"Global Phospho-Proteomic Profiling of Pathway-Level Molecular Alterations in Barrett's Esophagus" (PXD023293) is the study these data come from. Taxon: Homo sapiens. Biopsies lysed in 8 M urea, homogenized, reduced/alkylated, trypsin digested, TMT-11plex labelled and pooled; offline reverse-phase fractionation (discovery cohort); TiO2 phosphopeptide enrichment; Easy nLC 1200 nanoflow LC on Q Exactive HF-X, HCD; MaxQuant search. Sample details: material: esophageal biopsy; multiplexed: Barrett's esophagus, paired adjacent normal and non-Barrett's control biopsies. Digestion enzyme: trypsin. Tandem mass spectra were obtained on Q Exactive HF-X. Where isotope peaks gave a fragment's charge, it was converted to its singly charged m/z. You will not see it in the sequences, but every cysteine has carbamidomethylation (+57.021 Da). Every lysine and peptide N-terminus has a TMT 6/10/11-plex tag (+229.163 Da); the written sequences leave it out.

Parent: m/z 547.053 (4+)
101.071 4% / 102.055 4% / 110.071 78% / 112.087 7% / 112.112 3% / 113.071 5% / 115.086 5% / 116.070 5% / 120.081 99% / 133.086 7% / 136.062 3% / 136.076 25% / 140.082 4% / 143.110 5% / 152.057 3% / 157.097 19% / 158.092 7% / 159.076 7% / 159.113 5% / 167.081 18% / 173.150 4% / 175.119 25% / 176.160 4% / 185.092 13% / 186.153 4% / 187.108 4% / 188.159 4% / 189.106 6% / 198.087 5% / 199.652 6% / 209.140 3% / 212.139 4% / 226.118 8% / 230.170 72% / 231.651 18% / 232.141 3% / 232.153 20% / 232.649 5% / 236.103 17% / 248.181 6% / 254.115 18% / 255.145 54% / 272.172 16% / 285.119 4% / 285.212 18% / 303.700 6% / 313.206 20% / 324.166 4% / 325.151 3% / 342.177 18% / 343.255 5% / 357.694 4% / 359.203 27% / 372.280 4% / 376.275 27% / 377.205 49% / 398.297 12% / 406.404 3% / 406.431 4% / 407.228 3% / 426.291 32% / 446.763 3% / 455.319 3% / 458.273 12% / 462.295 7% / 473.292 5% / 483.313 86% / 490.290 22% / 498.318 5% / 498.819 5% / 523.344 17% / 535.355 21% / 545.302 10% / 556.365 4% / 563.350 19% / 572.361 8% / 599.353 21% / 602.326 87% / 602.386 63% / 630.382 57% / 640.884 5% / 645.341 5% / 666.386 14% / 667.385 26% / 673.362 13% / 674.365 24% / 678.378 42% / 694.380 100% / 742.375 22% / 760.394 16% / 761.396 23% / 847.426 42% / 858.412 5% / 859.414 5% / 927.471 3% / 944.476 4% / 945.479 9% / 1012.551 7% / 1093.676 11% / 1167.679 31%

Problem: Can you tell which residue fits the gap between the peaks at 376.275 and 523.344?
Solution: They sit 147.069 apart, and that matches phenylalanine (F) (residue mass 147.068).

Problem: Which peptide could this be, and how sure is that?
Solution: M[Oxidation]LHDYIGDKDFK
Certainty: 99%

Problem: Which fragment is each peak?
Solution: [(376.275, "y1"), (523.344, "y2"), (498.318, "y4^2"), (1167.679, "y6"), (640.884, "y7^2"), (377.205, "b1"), (490.290, "b2"), (742.375, "b4"), (426.291, "b2-CH4SO"), (563.350, "b3-CH4SO"), (678.378, "b4-CH4SO"), (462.295, "a2"), (599.353, "a3"), (645.341, "int(GDKD)"), (110.071, "imm H"), (120.081, "imm F"), (136.076, "imm Y"), (230.170, "cleaved tag"), (498.819, "y4^2+i")]